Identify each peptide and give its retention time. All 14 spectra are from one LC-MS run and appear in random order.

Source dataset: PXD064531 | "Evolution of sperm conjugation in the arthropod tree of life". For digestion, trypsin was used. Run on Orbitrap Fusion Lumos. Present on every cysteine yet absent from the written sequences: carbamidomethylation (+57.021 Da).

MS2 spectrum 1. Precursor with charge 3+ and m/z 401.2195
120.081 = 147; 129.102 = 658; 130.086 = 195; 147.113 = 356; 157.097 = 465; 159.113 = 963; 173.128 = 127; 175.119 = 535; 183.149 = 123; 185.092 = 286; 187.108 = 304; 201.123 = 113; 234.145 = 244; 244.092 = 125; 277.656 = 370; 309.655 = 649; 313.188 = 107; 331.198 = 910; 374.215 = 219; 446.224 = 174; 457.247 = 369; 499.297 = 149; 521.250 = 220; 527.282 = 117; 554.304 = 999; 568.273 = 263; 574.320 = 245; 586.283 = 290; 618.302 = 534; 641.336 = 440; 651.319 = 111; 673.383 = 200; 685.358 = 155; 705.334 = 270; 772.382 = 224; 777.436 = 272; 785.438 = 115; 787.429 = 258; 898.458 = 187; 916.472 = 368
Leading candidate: VSVENVKDPSK, probability 99%
Annotation:
129.102 y1-H2O+
130.086 y1-NH3+
147.113 y1+
157.097 y3-H2O++
159.113 a2+
187.108 b2+
234.145 y2+
313.188 y3-H2O+
331.198 y3+
446.224 y4+
574.320 y5+
673.383 y6+
787.429 y7+
898.458 y8-H2O+
916.472 y8+
Retention time: 33.8 min

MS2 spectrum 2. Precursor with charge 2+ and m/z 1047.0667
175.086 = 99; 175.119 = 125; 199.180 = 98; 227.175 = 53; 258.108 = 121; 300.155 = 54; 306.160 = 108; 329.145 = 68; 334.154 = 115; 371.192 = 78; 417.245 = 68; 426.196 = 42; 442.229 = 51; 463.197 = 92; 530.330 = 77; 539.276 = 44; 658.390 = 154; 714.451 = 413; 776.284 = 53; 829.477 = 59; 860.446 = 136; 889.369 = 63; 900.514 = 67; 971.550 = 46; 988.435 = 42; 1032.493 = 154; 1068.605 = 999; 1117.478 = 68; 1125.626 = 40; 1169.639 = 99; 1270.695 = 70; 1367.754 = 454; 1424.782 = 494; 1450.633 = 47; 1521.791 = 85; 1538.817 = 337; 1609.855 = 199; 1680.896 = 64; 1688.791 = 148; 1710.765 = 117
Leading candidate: IIGEAANGPTTPAADAILLER, probability 99%
Annotation:
175.119 y1+
199.180 a2+
227.175 b2+
258.108 GEA internal
300.155 IGE internal
329.145 GEAA internal
371.192 IGEA internal
417.245 y3+
426.196 PAADA internal
530.330 y4+
714.451 y6+
829.477 y7+
900.514 y8+
971.550 y9+
1068.605 y10+
1270.695 y12+
1367.754 y13+
1424.782 y14+
1521.791 y15-NH3+
1538.817 y15+
1609.855 y16+
1680.896 y17+
Retention time: 87.4 min

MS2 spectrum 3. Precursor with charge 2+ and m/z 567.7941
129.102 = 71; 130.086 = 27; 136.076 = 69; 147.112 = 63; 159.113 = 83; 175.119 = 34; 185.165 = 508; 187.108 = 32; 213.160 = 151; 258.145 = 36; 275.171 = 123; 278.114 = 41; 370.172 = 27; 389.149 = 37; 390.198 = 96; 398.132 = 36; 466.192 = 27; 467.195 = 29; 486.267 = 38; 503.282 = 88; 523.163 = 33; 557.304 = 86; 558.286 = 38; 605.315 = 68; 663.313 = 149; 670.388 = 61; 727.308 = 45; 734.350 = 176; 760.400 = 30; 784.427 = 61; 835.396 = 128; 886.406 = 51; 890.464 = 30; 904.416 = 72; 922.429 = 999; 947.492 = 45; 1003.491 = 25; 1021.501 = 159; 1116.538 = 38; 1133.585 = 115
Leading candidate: IVSTACLDGAK, probability 99%
Annotation:
129.102 y1-H2O+
130.086 y1-NH3+
147.112 y1+
159.113 VS-CO internal
185.165 a2+
187.108 VS internal
213.160 b2+
258.145 y3-NH3+
275.171 y3+
389.149 CLD internal
390.198 y4+
503.282 y5+
663.313 y6+
734.350 y7+
835.396 y8+
904.416 y9-H2O+
922.429 y9+
1003.491 y10-H2O+
1021.501 y10+
Retention time: 47.2 min

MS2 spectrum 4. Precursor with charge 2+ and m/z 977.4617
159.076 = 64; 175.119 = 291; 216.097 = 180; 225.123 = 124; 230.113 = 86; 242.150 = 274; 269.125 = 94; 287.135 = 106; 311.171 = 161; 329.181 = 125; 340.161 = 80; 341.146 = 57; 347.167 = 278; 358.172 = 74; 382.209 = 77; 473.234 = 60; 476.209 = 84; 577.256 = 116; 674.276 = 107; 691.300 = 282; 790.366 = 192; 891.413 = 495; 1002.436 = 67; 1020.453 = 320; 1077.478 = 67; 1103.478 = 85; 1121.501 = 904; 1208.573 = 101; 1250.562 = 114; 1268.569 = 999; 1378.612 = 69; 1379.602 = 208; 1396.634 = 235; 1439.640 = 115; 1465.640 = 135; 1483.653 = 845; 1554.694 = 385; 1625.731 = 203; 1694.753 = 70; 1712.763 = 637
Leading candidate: IQSAASQFTETVNTEGDR, probability 99%
Annotation:
159.076 SA internal
175.119 y1+
216.097 QS internal
225.123 b2-NH3+
230.113 SAA internal
242.150 b2+
269.125 QSA-H2O internal
287.135 QSA internal
311.171 b3-H2O+
329.181 b3+
347.167 y3+
358.172 QSAA internal
382.209 b4-H2O+
476.209 y4+
577.256 y5+
674.276 y6-NH3+
691.300 y6+
790.366 y7+
891.413 y8+
1002.436 y9-H2O+
1020.453 y9+
1121.501 y10+
1250.562 y11-H2O+
1268.569 y11+
1378.612 y12-H2O+
1379.602 y12-NH3+
1396.634 y12+
1465.640 y13-H2O+
1483.653 y13+
1554.694 y14+
1625.731 y15+
1694.753 y16-H2O+
1712.763 y16+
Retention time: 62.8 min

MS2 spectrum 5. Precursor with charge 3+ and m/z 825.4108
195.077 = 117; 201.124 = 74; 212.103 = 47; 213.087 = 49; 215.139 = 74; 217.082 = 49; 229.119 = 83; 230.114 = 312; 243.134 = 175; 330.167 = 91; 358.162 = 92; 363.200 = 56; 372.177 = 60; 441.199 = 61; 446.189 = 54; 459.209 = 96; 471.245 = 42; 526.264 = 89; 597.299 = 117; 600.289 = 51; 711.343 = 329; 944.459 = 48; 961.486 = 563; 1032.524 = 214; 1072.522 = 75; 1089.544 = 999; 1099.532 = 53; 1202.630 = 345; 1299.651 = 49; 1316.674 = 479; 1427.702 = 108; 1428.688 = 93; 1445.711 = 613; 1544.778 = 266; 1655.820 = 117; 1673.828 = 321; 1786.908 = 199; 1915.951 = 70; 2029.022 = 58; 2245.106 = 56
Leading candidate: TQTDLELEVENLGAHLNAYTSR, probability 99%
Annotation:
201.124 DL-CO internal
212.103 b2-H2O+
213.087 b2-NH3+
215.139 LE-CO internal
217.082 TD internal
229.119 DL internal
230.114 b2+
243.134 LE internal
330.167 TDL internal
358.162 DLE internal
363.200 y3+
372.177 ELE internal
446.189 b4+
459.209 TDLE internal
471.245 DLEL internal
526.264 y4+
597.299 y5+
711.343 y6+
944.459 y8-NH3+
961.486 y8+
1032.524 y9+
1089.544 y10+
1202.630 y11+
1299.651 y12-NH3+
1316.674 y12+
1427.702 y13-H2O+
1428.688 y13-NH3+
1445.711 y13+
1544.778 y14+
1655.820 y15-H2O+
1673.828 y15+
1786.908 y16+
1915.951 y17+
2029.022 y18+
2245.106 y20+
Retention time: 99.3 min

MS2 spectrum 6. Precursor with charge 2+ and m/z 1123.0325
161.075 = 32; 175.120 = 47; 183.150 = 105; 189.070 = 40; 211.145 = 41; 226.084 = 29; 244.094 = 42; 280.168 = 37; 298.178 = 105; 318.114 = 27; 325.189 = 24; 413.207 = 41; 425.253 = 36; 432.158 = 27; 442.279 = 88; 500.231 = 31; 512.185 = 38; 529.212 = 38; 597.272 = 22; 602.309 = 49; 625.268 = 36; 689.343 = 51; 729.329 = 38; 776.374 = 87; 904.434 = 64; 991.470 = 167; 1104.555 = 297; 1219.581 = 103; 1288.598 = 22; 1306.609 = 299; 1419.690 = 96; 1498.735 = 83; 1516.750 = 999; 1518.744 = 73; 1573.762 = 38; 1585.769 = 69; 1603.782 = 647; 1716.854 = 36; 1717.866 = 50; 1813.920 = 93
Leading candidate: GMENPISPISDLSQSSCPAVR, probability 99%
Annotation:
161.075 a2+
175.120 y1+
183.150 PI-CO internal
189.070 b2+
211.145 PI internal
226.084 EN-H2O internal
244.094 EN internal
280.168 PIS-H2O internal
298.178 PIS internal
318.114 b3+
325.189 NPI internal
413.207 PISD internal
425.253 y4-NH3+
432.158 b4+
442.279 y4+
512.185 b5-NH3+
529.212 b5+
602.309 y5+
625.268 b6-NH3+
689.343 y6+
729.329 b7+
776.374 y7+
904.434 y8+
991.470 y9+
1104.555 y10+
1219.581 y11+
1288.598 y12-H2O+
1306.609 y12+
1419.690 y13+
1498.735 y14-H2O+
1516.750 y14+
1585.769 y15-H2O+
1603.782 y15+
1716.854 y16+
1717.866 y16+ 13C
1813.920 y17+
Retention time: 83.8 min

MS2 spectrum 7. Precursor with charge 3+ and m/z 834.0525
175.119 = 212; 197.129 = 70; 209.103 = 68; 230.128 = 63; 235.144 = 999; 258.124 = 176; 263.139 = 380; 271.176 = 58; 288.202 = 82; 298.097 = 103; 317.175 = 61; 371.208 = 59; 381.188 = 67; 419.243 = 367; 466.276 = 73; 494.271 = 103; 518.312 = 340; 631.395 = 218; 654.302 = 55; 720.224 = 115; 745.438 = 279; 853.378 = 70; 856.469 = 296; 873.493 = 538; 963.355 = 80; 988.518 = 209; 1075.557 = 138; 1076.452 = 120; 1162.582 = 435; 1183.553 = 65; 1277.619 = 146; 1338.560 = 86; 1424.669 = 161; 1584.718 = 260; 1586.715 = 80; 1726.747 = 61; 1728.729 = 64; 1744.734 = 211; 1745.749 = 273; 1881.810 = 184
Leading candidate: YVLTAAHCCFDSSDQNLVMIR, probability 99%
Annotation:
175.119 y1+
209.103 AH internal
235.144 a2+
263.139 b2+
271.176 y2-NH3+
288.202 y2+
298.097 HC internal
381.188 TAAH internal
419.243 y3+
518.312 y4+
631.395 y5+
745.438 y6+
856.469 y7-NH3+
873.493 y7+
988.518 y8+
1075.557 y9+
1076.452 b9+
1162.582 y10+
1277.619 y11+
1338.560 b11+
1424.669 y12+
1584.718 y13+
1726.747 y14-H2O+
1744.734 y14+
1745.749 y14+ 13C
1881.810 y15+
Retention time: 81.9 min

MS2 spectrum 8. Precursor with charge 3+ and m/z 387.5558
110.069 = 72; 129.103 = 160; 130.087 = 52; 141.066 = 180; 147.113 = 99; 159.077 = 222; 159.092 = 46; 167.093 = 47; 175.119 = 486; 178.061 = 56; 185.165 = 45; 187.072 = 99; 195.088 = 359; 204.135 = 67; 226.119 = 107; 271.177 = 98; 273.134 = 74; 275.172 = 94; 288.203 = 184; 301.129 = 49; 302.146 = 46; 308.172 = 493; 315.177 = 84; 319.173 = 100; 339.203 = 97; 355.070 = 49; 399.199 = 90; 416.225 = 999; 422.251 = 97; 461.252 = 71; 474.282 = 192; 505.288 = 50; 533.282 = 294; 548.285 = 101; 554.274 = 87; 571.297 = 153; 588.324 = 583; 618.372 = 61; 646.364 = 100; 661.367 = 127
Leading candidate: GHIPQLVPSGR, probability 99%
Annotation:
110.069 immonium H
167.093 a2+
175.119 y1+
195.088 b2+
226.119 PQ internal
302.146 y3-NH3+
308.172 b3+
315.177 b6-NH3++
319.173 y3+
339.203 IPQ internal
399.199 y4-NH3+
416.225 y4+
505.288 a5+
533.282 b5+
618.372 a6+
646.364 b6+
Retention time: 51.0 min

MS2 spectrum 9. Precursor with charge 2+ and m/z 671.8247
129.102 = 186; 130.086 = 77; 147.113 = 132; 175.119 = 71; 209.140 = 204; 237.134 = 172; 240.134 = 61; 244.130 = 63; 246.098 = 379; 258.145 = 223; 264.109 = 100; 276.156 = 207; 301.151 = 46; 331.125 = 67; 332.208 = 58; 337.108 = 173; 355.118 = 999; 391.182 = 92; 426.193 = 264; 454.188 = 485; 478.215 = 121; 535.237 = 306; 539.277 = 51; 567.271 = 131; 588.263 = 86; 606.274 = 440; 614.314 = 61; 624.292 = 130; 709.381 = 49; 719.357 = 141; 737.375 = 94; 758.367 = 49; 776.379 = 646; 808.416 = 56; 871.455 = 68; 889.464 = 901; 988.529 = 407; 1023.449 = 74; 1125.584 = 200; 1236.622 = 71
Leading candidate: GCHVIGIAGSDEK, probability 99%
Annotation:
129.102 y1-H2O+
130.086 y1-NH3+
147.113 y1+
209.140 HV-CO internal
237.134 HV internal
258.145 y2-H2O+
276.156 y2+
331.125 AGSD internal
337.108 b3-H2O+
355.118 b3+
391.182 y3+
426.193 a4+
454.188 b4+
478.215 y4+
535.237 y5+
539.277 a5+
567.271 b5+
588.263 y6-H2O+
606.274 y6+
624.292 b6+
709.381 a7+
719.357 y7+
737.375 b7+
758.367 y8-H2O+
776.379 y8+
808.416 b8+
871.455 y9-H2O+
889.464 y9+
988.529 y10+
1125.584 y11+
Retention time: 40.5 min

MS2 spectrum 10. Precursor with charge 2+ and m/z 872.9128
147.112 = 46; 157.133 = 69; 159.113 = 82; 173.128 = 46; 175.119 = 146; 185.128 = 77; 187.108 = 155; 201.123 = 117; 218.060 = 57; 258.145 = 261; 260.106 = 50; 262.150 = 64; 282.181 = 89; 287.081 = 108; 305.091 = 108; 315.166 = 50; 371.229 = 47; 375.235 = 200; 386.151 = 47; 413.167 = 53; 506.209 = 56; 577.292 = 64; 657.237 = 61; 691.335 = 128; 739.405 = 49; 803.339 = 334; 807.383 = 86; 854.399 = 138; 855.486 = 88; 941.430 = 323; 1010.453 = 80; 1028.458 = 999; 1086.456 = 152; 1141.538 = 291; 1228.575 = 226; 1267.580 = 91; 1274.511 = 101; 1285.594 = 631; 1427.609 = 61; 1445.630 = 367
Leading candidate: ISVCGSISSYNSDISR, probability 99%
Annotation:
159.113 SV-CO internal
173.128 a2+
175.119 y1+
187.108 SV internal
201.123 b2+
218.060 CG internal
258.145 GSI internal
260.106 VC internal
262.150 y2+
282.181 b3-H2O+
287.081 CGS-H2O internal
305.091 CGS internal
375.235 y3+
577.292 y5+
691.335 y6+
854.399 y7+
941.430 y8+
1010.453 y9-H2O+
1028.458 y9+
1141.538 y10+
1228.575 y11+
1267.580 y12-H2O+
1285.594 y12+
1427.609 y13-H2O+
1445.630 y13+
Retention time: 67.9 min

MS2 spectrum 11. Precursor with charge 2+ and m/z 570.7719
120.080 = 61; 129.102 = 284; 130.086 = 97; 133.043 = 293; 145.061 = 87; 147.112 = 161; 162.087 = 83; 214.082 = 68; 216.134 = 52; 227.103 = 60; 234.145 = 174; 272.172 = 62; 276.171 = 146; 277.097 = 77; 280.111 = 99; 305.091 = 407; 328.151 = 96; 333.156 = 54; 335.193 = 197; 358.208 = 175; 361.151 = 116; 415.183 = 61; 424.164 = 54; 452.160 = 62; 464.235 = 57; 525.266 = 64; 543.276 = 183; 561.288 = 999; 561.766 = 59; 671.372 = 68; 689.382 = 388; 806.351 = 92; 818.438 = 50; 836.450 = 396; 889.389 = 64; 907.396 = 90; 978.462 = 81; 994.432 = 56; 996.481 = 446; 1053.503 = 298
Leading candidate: SGCFKPETSK, probability 99%
Annotation:
120.080 immonium F
129.102 y1-H2O+
130.086 y1-NH3+
133.043 immonium C(cam)
145.061 b2+
147.112 y1+
216.134 y2-H2O+
227.103 PE internal
234.145 y2+
276.171 FK internal
277.097 a3+
305.091 b3+
328.151 PET internal
335.193 y3+
415.183 PETS internal
424.164 a4+
452.160 b4+
464.235 y4+
543.276 y5-H2O+
561.288 y5+
561.766 precursor-H2O++
671.372 y6-H2O+
689.382 y6+
806.351 b7+
818.438 y7-H2O+
836.450 y7+
889.389 b8-H2O+
907.396 b8+
978.462 y8-H2O+
994.432 b9+
996.481 y8+
1053.503 y9+
Retention time: 24.2 min

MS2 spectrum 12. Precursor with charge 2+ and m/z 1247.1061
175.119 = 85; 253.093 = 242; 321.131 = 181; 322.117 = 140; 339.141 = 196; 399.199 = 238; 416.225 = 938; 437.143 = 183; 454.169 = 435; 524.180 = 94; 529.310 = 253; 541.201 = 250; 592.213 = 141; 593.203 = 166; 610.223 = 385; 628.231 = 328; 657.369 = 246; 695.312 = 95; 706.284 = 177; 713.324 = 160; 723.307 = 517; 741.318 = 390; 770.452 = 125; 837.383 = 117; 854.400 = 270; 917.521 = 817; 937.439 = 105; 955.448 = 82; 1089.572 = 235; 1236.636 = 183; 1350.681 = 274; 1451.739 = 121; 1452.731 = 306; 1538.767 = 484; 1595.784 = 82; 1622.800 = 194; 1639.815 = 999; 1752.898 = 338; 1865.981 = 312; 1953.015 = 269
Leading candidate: SNHDSSLITSTNFGDFIQLPGSR, probability 99%
Annotation:
175.119 y1+
253.093 HD internal
321.131 b3-H2O+
322.117 b3-NH3+
339.141 b3+
399.199 y4-NH3+
416.225 y4+
437.143 b4-NH3+
454.169 b4+
529.310 y5+
541.201 b5+
610.223 b6-H2O+
628.231 b6+
657.369 y6+
713.324 a7+
723.307 b7-H2O+
741.318 b7+
770.452 y7+
854.400 b8+
917.521 y8+
937.439 b9-H2O+
955.448 b9+
1089.572 y10+
1236.636 y11+
1350.681 y12+
1451.739 y13+
1538.767 y14+
1639.815 y15+
1752.898 y16+
1865.981 y17+
1953.015 y18+
Retention time: 97.4 min

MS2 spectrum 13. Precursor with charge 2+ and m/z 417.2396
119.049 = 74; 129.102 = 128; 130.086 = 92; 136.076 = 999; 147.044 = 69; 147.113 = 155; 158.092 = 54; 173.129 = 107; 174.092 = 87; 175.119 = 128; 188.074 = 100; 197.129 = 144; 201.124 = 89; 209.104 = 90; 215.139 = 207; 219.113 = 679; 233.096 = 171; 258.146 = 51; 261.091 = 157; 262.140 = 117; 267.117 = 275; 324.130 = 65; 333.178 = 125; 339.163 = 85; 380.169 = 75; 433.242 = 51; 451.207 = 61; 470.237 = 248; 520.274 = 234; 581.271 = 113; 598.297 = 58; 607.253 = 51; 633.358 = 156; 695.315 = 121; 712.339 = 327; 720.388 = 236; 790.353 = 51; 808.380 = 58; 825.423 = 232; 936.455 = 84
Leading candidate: LSISSAQK, probability 99%
Annotation:
129.102 y1-H2O+
130.086 y1-NH3+
147.113 y1+
173.129 a2+
201.124 b2+
258.146 y2-NH3+
433.242 y4+
520.274 y5+
633.358 y6+
720.388 y7+
Likely interfering peptide: YMELNQHADK (3+, m/z 416.86): y2+ 262.140, y3+ 333.178, y4+ 470.237, y5+ 598.297, y6+ 712.339, y7+ 825.423
Retention time: 34.9 min

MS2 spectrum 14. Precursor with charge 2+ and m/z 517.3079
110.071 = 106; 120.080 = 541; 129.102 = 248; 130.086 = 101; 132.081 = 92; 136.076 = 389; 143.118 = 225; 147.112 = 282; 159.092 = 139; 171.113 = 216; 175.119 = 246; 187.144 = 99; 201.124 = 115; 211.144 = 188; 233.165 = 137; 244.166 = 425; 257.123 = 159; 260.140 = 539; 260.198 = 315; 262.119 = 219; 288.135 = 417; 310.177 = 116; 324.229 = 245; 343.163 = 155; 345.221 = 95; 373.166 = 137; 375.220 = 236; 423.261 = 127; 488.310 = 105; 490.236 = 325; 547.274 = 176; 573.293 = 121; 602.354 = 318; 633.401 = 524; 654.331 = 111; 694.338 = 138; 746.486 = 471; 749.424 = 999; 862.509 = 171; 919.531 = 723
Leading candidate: TWLPLLYK, probability 99%
Annotation:
129.102 y1-H2O+
130.086 y1-NH3+
136.076 immonium Y
147.112 y1+
159.092 immonium W
260.140 a2+
288.135 b2+
310.177 y2+
324.229 LPL internal
423.261 y3+
633.401 y5+
746.486 y6+
Retention time: 94.3 min